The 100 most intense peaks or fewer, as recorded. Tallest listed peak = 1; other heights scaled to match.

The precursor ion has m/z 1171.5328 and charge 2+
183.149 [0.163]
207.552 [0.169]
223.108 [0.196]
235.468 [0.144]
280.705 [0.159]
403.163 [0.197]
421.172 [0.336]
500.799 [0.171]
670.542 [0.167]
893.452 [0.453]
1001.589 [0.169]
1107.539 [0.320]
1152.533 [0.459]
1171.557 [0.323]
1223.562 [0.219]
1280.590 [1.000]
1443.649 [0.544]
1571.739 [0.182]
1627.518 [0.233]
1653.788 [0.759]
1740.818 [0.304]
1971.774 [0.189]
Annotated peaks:
* 223.108 = a2
* 421.172 = b4-H2O
* 893.452 = y8
* 1152.533 = y11
* 1223.562 = y12
* 1280.590 = y13
* 1443.649 = y14
* 1653.788 = y16
* 1740.818 = y17
Suggested sequence: SYTSYSPLYGAGSDTAINMTSR (90%)
Modified residues: none
Molecular formula: C100H152N26O37S
Calculated mass: 2341.0532 Da
Matched intensity: 62%
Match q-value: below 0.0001
Protein's organism: Chlorobaculum tepidum
Neutral mass: 2341.051 Da
Order not fixed by the main ion series: S1-Y5, P7-L8, G12-D14, T15-R22

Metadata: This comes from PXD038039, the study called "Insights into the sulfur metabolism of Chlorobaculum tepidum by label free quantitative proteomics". Organism: Chlorobaculum tepidum TLS. Proteins were subjected to digestion with trypsin. Note that fragmentation was by HCD.